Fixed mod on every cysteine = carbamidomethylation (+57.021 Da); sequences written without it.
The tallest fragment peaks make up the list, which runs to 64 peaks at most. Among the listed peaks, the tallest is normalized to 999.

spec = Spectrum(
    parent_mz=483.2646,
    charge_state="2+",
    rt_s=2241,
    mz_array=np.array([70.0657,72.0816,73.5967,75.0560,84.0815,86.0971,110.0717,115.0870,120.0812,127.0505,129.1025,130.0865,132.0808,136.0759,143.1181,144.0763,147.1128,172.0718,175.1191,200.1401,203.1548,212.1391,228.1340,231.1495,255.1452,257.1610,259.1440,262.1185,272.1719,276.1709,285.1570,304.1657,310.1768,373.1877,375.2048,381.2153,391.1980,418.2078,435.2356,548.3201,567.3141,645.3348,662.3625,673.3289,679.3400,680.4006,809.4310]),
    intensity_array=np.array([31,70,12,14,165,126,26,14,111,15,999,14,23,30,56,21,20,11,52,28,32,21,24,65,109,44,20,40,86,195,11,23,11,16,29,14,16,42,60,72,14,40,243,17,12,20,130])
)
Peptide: [+43.0058]-IFNLYPR
Chance of being right: 0.90
Modified residues: carbamylation on the N-terminus | Theoretical neutral mass: 964.5131 Da | Intensity explained: 77% | Bond coverage: 6 of 6 | Observed mass: 964.515 Da
Identified fragments: {"70.0657": "P immonium", "86.0971": "L/I immonium", "120.0812": "F immonium", "129.1025": "a1", "136.0759": "Y immonium", "175.1191": "y1", "200.1401": "int. NL-CO", "228.1340": "int. NL", "255.1452": "y2-NH3", "262.1185": "int. FN", "272.1719": "y2", "276.1709": "a2", "304.1657": "b2", "375.2048": "int. FNL", "391.1980": "int. NLY", "418.2078": "b3", "435.2356": "y3", "548.3201": "y4", "645.3348": "y5-NH3", "662.3625": "y5", "809.4310": "y6"}

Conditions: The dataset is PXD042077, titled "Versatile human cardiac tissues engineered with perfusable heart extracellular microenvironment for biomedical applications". Species: Sus scrofa domesticus. Porcine hearts decellularized and processed to ECM hydrogel; bottom-up proteomics digestion; LC-MS/MS on Q Exactive HF. Sample details: material: decellularized heart extracellular matrix hydrogel. Peptides were produced with trypsin as the protease. Measured on Q Exactive HF (HCD).